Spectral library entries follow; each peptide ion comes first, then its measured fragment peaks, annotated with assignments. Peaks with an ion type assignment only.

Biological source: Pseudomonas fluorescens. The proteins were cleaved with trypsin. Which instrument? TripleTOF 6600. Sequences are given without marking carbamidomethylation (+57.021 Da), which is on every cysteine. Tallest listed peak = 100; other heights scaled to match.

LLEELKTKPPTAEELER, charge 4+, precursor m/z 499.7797
(86.10 11) (imm. L/I)
(367.20 4) (internal-PPTA)
(417.25 5) (y3)
(464.23 13) (y8-17^2)
(546.28 7) (y4)
(590.66 5) (y15^3)
(628.34 4) (y16^3)
(675.33 4) (y5)
(756.42 100) (y13^2)
(944.46 6) (y8)
(1041.52 7) (y9)
Confidence: near certain